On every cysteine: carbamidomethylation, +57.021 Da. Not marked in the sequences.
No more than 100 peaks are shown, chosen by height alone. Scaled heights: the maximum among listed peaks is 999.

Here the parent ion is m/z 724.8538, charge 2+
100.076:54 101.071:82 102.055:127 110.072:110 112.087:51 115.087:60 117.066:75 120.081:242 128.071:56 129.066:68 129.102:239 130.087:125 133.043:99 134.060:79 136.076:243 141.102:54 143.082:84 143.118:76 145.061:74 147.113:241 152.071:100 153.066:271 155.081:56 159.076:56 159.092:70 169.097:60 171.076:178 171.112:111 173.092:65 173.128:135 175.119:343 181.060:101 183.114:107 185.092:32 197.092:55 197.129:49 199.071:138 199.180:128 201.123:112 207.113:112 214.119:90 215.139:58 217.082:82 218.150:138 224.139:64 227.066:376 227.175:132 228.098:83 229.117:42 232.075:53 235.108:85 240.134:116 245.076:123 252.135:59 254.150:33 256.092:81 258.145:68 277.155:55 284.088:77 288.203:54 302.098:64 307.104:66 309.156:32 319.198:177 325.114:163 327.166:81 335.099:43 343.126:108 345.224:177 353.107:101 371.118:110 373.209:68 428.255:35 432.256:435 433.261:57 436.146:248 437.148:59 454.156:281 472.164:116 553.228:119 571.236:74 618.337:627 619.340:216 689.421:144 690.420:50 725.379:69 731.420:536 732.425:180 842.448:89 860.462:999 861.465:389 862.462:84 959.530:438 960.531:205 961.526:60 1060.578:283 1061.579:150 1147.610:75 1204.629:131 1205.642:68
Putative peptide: EDGSTVELWSGIR
Assignment confidence: very high, 99%
Mods: none
Formula: C62H97N17O23
Monoisotopic mass: 1447.6943 Da
Mass error: -0.9 ppm
Matched intensity: 56%
Bond coverage: 11 of 12
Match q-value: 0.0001
Observed mass: 1447.693 Da
Explained peaks: 175.119 y1 | 288.203 y2 | 345.224 y3 | 432.256 y4 | 618.337 y5 | 731.420 y6 | 860.462 y7 | 959.530 y8 | 1060.578 y9 | 1147.610 y10 | 1204.629 y11 | 245.076 b2 | 302.098 b3 | 842.448 y7-H2O | 227.066 b2-H2O | 284.088 b3-H2O | 371.118 b4-H2O | 472.164 b5-H2O | 571.236 b6-H2O | 102.055 a1 | 217.082 a2 | 117.066 int(GS-CO) | 143.118 int(GI-CO) | 145.061 int(GS) | 171.112 int(GI) | 173.128 int(TV-CO) | 183.114 int(TV-H2O) | 201.123 int(TV) | 229.117 int(VE) | 240.134 int(SGI-H2O) | 258.145 int(SGI) | 112.087 R-NH3 immonium | 159.092 W immonium | 433.261 y4 isotope | 619.340 y5 isotope | 732.425 y6 isotope | 861.465 y7 isotope | 862.462 y7 2nd isotope | 960.531 y8 isotope | 961.526 y8 2nd isotope | 1061.579 y9 isotope | 1205.642 y11 isotope

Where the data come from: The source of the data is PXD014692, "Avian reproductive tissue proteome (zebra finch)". Organism(s): Taeniopygia guttata. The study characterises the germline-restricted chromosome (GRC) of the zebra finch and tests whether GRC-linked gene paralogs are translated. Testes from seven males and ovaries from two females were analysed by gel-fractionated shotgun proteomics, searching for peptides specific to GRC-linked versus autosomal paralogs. Experimental condition: run type: fraction series; extract: RIPA buffer protein extract, SDS-PAGE in-gel tryptic digest. The proteins underwent trypsin digestion. Note that the data were acquired on Q Exactive with HCD fragmentation.